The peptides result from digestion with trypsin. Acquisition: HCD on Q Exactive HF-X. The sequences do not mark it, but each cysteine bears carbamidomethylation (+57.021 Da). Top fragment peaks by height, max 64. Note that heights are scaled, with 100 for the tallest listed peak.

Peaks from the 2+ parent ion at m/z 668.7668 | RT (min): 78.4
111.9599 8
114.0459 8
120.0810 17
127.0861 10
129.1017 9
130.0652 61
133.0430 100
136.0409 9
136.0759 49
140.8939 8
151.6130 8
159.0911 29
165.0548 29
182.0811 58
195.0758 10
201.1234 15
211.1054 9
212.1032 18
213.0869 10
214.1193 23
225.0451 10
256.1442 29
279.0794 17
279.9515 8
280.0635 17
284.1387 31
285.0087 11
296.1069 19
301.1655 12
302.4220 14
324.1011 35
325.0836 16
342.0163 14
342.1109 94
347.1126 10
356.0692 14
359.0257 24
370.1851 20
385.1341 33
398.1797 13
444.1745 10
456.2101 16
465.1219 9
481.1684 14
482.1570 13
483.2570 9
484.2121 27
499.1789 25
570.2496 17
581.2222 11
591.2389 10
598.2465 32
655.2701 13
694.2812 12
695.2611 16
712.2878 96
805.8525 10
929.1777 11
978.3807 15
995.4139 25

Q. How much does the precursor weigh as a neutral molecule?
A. Take the m/z, subtract 1.00728, multiply what remains by 2, and you get 1335.519 Da.

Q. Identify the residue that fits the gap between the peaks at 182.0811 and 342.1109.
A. The gap amounts to 160.0298; the matching residue is cysteine (C) with carbamidomethylation at residue mass 160.0306.

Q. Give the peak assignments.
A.
ion	m/z
y1	182.0811
y2	342.1109
b2	212.1032
b5	499.1789
b6	598.2465
b7	655.2701
b8	712.2878
b10	995.4139
y2-H2O	324.1011
b2-NH3	195.0758
b5-H2O	481.1684
b5-NH3	482.1570
b6-NH3	581.2222
b8-H2O	694.2812
b8-NH3	695.2611
a6	570.2496
int PD	213.0869
int VGG	214.1193
int PW-CO	256.1442
int PW	284.1387
int PDGD	385.1341
int GGPW	398.1797
imm C(cam)	133.0430
imm Y	136.0759
imm W	159.0911

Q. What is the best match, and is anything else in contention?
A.
1) NPDGDVGGPWCY: almost certain, 99%